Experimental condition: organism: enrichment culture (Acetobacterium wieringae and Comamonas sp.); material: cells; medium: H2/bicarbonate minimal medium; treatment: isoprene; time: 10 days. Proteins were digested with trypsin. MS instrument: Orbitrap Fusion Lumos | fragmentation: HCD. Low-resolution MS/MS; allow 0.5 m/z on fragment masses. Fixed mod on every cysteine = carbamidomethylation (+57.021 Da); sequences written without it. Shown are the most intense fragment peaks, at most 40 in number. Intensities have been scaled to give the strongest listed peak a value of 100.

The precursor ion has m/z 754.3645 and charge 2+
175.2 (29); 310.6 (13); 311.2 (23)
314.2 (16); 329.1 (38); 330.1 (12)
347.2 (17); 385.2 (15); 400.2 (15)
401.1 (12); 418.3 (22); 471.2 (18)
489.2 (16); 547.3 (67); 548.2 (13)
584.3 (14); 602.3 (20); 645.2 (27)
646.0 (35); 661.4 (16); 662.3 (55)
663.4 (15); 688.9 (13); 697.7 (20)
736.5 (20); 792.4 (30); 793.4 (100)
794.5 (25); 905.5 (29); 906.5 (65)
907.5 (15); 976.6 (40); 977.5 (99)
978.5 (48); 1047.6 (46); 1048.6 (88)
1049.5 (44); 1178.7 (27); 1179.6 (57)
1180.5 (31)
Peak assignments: 175.2 y(1) | 311.2 b(3)-H2O | 329.1 b(3) | 400.2 y(3)-H2O | 418.3 y(3) | 489.2 y(8) 2+ | 547.3 y(4) | 548.2 y(4) isotope | 584.3 b(6)-H2O | 602.3 b(6) | 645.2 y(5)-NH3 or y(11)-H2O 2+ | 662.3 y(5) | 663.4 y(5) isotope | 688.9 y(12)-H2O 2+ | 793.4 y(6) | 794.5 y(6) isotope | 906.5 y(7) | 907.5 y(7) isotope | 977.5 y(8) | 978.5 y(8) isotope | 1048.6 y(9) | 1049.5 y(9) isotope | 1179.6 y(10) | 1180.5 y(10) isotope
Potential peptides:
- LSQMAAIMN[Deamidated]EKDR (98%)
PTMs: deamidation on N9
Formula: C61H106N18O22S2
Cleavages seen: 9 of 12
Precursor neutral mass: 1506.714 Da